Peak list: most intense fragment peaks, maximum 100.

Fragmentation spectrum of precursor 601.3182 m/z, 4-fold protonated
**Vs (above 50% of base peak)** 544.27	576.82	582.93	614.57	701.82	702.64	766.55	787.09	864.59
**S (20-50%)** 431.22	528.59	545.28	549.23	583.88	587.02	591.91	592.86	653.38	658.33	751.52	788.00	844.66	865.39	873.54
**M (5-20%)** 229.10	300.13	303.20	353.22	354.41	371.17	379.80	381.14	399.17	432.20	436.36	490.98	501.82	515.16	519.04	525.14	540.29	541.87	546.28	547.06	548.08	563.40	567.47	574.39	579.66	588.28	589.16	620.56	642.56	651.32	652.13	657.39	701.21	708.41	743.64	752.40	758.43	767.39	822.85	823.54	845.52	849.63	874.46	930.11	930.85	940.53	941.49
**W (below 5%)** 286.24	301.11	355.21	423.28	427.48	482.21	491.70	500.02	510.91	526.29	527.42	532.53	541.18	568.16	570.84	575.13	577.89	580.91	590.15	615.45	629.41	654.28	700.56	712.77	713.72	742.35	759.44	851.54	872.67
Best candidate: SC[Carbamidomethyl]KVPGVHDPLDPELTILQQR, probability 99%
Modified residues: carbamidomethylation on C2 | Calculated monoisotopic mass: 2401.2424 Da | Mass error: +0.5 ppm | Bond coverage: 10 of 20 | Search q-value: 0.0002 | Source protein: LciB (Pmp1, Q0ZAI6) | Taxon: Chlamydomonas reinhardtii | Observed mass: 2401.244 Da | Residues whose order the peaks leave open: S1-G6, V7-D9, P10-D12, Q20-R21
Interpreted peaks: 303.20 -> y2, 431.22 -> y3, 544.27 -> y4, 657.39 -> y5, 758.43 -> y6, 591.91 -> y15^3, 629.41 -> b6, 490.98 -> b9^2, 653.38 -> b12^2, 701.82 -> b13^2, 766.55 -> b14^2, 822.85 -> b15^2, 873.54 -> b16^2, 582.93 -> b16^3, 930.11 -> b17^2, 620.56 -> b17^3, 658.33 -> b18^3, 864.59 -> b16-H2O^2, 549.23 -> b15^3 or y9^2, 432.20 -> y3+i, 545.28 -> y4+i, 759.44 -> y6+i

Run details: The sample under study is from Chlamydomonas reinhardtii. Recorded for this sample: run type: fraction series; strain: UTEX 2337 (cell wall-less); material: whole cells; extract: nuclear extract (CelLytic PN kit); method: size exclusion fractionation (BioSep-SEC-s4000), Orbitrap Fusion; fraction: 14. Protease for the digest: trypsin. Fragment m/z values are accurate only to about 0.5.